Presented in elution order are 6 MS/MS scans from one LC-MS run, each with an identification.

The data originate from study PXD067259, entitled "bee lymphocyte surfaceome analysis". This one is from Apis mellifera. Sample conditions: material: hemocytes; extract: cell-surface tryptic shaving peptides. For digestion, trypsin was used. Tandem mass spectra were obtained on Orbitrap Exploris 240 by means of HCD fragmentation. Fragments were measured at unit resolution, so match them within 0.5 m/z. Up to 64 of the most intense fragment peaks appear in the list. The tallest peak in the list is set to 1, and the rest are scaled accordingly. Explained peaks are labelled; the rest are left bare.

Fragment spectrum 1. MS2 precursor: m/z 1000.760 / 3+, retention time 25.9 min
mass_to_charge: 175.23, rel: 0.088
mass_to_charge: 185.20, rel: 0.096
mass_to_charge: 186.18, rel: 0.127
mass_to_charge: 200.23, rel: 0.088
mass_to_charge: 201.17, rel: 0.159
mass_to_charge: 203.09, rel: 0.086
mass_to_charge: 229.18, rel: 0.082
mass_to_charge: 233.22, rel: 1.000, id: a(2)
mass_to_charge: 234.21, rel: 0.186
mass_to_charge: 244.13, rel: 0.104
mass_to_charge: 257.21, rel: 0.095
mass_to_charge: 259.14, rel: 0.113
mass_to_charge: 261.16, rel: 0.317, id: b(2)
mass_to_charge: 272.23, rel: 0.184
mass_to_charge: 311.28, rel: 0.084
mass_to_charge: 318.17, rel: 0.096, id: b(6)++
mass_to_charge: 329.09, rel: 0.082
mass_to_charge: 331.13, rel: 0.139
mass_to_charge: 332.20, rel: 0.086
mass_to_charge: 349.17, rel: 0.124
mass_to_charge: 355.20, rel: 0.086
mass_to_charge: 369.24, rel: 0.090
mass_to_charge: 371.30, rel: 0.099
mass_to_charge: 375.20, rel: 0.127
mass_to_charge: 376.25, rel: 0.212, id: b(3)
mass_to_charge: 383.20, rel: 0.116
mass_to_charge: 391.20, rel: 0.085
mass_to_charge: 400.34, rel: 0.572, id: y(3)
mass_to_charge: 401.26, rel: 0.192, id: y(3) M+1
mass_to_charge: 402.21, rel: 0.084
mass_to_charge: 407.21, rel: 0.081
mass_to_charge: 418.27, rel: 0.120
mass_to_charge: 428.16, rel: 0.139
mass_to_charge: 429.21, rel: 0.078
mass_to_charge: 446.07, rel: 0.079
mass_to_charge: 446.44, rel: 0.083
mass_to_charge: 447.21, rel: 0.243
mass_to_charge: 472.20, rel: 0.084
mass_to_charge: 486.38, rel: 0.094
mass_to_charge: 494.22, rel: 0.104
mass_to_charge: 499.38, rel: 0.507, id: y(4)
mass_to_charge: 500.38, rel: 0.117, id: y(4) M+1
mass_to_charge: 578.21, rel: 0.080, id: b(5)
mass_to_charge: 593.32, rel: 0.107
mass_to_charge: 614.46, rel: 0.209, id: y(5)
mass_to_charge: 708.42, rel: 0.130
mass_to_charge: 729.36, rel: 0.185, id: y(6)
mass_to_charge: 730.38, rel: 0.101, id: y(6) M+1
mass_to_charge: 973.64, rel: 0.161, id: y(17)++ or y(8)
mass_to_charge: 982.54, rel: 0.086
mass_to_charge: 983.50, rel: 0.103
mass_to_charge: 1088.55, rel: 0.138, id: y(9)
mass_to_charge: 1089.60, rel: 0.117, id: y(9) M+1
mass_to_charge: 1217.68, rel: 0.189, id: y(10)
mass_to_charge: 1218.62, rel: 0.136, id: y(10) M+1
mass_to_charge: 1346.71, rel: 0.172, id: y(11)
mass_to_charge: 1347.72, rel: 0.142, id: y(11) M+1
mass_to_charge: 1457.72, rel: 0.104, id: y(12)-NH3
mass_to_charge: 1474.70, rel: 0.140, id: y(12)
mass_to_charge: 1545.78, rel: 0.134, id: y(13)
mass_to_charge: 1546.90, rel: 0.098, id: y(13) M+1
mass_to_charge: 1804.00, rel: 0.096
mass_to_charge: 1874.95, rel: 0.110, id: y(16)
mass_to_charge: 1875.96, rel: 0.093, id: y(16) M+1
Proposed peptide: FIDSDGAYGQAAEEAQEEDEDDDVPRK with an M+1 precursor
Match confidence: confident
Chemical formula: C124H183N33O54
Intensity explained: 56%
Taxon: Apis mellifera

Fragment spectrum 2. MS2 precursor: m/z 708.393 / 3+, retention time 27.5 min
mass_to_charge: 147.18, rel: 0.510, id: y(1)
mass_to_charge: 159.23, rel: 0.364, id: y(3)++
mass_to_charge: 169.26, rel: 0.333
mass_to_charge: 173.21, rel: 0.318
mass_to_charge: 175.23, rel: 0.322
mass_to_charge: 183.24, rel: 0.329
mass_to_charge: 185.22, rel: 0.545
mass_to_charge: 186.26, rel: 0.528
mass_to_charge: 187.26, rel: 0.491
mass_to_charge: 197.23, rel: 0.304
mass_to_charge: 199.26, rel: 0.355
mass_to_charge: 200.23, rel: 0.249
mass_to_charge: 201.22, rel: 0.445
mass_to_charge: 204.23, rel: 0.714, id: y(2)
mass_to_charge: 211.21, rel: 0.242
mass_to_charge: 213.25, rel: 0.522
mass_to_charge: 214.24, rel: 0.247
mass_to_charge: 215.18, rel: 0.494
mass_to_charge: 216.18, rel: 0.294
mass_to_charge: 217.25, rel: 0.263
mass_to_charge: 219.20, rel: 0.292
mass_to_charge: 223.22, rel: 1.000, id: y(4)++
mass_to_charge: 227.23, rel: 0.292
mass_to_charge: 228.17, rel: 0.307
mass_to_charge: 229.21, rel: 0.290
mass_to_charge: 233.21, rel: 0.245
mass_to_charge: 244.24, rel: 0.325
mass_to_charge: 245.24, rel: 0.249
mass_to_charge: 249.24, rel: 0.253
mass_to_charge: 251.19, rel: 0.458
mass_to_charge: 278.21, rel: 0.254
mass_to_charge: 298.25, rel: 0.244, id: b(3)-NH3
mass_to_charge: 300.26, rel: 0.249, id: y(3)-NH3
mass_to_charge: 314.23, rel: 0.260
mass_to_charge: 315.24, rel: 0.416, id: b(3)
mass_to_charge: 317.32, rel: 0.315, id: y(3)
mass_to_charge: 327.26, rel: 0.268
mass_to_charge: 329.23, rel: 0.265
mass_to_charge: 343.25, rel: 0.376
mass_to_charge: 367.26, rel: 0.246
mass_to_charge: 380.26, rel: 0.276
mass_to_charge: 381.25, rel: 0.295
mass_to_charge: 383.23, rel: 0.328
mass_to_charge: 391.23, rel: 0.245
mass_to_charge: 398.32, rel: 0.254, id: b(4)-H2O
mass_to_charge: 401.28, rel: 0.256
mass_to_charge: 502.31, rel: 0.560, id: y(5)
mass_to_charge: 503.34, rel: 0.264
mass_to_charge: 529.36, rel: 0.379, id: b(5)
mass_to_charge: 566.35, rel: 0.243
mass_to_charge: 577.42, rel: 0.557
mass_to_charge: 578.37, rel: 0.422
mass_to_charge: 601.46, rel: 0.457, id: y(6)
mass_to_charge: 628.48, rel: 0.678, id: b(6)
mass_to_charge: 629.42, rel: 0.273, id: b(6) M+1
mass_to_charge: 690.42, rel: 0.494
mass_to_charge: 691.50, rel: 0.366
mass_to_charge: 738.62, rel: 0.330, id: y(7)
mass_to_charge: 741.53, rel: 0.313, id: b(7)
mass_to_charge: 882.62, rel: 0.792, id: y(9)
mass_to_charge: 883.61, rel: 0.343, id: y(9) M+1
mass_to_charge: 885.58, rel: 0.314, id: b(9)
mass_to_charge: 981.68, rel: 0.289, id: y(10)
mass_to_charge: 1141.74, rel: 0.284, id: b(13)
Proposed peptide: KGETLVISGAGGAVGSHVGQIGK with an M+1 precursor
Match confidence: confident
Chemical formula: C91H156N28O30
Intensity explained: 39%
Taxon: Apis mellifera

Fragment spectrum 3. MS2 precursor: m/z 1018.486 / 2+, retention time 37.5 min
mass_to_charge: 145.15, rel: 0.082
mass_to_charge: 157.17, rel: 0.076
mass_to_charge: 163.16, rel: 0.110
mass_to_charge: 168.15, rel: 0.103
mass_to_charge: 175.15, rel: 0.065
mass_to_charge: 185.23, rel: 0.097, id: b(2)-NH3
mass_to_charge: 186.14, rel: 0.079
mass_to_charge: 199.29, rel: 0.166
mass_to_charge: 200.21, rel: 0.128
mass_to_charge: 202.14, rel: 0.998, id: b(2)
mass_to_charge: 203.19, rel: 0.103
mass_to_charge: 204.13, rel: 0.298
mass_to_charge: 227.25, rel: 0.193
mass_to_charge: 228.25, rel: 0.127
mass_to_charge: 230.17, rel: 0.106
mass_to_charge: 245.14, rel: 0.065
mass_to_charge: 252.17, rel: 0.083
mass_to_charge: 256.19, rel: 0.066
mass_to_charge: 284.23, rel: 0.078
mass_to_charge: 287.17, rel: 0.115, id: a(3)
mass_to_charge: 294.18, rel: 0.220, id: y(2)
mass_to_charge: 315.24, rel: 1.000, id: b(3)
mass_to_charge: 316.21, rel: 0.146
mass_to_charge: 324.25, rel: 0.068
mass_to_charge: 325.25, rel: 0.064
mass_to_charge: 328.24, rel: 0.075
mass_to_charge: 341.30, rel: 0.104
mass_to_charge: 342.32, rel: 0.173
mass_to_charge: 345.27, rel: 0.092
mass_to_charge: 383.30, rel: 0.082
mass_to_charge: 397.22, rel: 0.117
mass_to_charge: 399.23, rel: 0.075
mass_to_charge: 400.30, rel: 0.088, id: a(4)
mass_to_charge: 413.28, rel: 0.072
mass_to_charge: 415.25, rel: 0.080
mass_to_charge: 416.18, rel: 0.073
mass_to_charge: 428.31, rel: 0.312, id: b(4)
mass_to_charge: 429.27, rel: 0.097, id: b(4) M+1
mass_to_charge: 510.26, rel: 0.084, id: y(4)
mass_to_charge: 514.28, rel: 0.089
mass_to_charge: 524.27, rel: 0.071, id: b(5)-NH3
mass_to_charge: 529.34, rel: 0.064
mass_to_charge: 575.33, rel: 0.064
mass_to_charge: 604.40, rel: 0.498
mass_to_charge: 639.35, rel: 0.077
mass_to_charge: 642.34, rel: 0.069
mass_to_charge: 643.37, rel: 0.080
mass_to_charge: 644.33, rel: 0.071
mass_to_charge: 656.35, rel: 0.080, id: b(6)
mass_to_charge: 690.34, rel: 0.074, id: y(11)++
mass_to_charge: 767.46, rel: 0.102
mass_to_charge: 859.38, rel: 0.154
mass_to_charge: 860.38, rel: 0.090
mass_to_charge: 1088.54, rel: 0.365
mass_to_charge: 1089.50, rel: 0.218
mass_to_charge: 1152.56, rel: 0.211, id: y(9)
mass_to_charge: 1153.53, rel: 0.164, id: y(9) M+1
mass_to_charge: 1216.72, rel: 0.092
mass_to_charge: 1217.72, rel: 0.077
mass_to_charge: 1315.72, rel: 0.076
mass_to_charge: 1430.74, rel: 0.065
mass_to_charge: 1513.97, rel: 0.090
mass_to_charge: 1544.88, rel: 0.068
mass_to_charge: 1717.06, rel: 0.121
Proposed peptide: SNIILDVKPWDDETDM[+15.9949]K with an M+1 precursor
Match confidence: confident
Chemical formula: C88H139N21O32S
Intensity explained: 39%
Taxon: Apis mellifera

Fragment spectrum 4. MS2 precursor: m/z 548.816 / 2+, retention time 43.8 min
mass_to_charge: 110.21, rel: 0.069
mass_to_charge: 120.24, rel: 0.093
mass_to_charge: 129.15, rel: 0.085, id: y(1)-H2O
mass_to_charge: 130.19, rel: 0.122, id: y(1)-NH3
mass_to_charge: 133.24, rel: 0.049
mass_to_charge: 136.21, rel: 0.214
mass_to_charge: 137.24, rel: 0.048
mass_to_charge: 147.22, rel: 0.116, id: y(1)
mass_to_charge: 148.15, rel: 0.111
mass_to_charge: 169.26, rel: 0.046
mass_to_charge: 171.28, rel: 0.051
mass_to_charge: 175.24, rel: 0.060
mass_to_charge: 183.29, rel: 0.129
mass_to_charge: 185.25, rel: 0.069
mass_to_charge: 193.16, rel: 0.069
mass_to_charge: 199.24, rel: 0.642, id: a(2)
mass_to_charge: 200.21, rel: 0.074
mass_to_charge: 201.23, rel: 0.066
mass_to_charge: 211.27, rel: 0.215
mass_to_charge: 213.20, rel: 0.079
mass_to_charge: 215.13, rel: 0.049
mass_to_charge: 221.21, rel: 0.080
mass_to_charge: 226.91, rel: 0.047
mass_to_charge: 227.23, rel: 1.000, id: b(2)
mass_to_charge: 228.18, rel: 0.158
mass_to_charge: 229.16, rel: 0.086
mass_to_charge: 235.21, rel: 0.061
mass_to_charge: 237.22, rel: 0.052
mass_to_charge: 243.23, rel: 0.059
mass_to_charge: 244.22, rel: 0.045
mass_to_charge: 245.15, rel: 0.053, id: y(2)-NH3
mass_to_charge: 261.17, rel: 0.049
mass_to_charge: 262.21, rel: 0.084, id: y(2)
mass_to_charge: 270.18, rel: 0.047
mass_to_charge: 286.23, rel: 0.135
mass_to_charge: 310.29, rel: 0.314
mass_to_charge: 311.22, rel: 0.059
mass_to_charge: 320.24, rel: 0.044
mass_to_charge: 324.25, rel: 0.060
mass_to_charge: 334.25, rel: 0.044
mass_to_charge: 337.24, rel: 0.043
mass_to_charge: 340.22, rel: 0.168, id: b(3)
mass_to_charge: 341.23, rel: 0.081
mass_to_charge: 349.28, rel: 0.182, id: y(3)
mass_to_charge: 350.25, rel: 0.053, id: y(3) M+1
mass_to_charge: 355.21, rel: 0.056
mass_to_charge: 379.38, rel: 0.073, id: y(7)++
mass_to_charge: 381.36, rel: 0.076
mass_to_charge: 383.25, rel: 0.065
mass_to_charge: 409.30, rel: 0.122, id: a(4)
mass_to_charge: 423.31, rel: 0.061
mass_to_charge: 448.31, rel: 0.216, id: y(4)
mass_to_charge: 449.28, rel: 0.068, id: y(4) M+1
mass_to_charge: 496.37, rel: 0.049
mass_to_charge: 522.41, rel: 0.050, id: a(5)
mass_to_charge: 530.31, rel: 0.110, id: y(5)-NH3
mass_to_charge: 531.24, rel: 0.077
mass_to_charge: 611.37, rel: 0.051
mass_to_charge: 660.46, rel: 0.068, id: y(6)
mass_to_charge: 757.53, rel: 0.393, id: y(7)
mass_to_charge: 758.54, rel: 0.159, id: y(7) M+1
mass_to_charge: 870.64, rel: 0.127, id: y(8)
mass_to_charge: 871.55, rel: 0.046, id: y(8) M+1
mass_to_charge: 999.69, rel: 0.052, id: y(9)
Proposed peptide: PELPLVVSDK
Match confidence: confident
Chemical formula: C50H85N11O16
Intensity explained: 54%
Taxon: Apis mellifera

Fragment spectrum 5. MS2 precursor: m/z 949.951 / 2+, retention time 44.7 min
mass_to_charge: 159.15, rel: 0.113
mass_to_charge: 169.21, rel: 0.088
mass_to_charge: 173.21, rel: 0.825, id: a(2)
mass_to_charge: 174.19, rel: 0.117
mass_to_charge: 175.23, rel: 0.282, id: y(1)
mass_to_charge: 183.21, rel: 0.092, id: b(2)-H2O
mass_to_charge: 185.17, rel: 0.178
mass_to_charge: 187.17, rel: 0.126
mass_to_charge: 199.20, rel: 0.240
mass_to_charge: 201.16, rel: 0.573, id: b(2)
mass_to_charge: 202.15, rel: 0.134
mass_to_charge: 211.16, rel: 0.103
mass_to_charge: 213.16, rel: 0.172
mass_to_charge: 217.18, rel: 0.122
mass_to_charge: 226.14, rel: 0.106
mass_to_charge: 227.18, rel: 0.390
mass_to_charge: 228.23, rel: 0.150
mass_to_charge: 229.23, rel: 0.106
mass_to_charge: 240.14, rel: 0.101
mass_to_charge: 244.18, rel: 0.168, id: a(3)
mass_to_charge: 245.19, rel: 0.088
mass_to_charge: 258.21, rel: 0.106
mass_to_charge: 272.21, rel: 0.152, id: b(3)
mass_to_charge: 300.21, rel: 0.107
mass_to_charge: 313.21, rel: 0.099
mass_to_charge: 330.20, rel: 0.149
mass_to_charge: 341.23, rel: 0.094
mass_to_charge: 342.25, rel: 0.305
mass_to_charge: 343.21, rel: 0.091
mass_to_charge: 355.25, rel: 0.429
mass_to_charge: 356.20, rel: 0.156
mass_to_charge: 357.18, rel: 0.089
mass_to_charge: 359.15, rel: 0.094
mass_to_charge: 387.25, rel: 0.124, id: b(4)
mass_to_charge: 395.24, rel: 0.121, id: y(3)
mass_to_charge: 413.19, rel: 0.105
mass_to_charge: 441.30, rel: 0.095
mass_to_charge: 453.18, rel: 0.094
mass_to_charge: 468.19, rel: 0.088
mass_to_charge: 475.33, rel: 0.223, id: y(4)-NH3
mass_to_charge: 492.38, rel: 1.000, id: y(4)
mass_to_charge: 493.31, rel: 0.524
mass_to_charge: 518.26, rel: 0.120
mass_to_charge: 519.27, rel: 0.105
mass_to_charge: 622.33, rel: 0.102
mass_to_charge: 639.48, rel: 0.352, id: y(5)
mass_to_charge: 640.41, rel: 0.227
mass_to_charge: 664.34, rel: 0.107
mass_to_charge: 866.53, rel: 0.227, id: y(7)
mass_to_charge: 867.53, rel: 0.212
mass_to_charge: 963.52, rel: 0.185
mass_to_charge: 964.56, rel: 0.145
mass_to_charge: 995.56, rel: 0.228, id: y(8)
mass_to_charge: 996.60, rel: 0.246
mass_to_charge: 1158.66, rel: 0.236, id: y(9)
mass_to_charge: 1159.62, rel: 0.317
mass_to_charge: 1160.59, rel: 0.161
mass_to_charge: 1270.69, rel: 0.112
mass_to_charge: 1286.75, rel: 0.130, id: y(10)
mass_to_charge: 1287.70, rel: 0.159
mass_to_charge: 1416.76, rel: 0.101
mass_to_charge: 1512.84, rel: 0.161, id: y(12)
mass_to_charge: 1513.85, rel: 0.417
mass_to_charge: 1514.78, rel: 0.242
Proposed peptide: SLADPEQYENLFPGYR
Match confidence: confident
Chemical formula: C86H123N21O28
Intensity explained: 38%
Taxon: Apis mellifera

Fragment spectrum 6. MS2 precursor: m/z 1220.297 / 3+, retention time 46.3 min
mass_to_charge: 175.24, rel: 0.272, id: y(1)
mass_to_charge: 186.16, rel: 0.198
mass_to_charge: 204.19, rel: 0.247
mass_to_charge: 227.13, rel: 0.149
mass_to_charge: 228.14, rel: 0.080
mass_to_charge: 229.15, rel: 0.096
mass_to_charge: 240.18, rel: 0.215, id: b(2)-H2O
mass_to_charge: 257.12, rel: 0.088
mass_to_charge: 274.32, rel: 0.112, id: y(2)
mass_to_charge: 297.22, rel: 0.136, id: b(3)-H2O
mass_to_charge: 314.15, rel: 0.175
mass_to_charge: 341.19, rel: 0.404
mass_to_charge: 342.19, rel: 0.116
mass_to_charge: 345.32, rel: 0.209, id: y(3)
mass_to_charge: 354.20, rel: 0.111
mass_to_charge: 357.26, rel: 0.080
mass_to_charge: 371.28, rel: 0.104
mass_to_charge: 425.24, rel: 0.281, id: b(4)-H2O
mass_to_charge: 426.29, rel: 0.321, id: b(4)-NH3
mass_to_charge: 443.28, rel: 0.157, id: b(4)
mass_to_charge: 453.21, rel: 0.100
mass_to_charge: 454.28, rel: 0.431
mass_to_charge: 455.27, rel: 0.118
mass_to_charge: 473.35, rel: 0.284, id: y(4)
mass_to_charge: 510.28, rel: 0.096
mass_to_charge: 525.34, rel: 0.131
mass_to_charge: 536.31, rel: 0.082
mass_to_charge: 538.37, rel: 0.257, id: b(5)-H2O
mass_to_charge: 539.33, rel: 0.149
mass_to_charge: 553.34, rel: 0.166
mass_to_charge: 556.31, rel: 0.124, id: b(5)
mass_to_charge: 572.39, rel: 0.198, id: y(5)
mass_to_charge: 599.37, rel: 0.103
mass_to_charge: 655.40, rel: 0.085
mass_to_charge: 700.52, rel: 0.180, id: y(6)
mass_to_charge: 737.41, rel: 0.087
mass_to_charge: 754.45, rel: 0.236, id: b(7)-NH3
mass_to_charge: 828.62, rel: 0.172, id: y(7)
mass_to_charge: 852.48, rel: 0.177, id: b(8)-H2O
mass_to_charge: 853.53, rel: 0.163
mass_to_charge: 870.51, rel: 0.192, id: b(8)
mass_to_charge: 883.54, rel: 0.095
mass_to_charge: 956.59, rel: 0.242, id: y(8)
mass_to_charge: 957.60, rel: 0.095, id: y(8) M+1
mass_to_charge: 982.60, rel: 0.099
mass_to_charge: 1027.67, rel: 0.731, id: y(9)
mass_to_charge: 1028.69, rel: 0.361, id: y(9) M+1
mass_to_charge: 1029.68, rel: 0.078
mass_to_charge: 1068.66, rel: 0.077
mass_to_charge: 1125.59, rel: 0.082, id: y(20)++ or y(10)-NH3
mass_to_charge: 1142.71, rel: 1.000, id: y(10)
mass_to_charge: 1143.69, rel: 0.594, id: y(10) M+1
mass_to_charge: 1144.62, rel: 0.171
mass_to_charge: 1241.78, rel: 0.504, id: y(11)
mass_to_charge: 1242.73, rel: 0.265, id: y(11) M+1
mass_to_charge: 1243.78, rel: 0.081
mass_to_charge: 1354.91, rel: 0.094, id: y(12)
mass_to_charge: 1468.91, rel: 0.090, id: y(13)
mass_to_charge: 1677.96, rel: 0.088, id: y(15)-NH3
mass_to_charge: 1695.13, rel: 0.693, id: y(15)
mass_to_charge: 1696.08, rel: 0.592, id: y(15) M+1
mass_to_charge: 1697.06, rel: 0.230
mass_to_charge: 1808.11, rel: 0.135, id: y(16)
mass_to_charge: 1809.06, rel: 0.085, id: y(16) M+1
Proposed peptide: EQGQISQVGGGIQQNVEVLPENLVN[+0.9840]AQQQVQAVR
Match confidence: fairly confident
Chemical formula: C154H256N48O55
Intensity explained: 68%
Taxon: Apis mellifera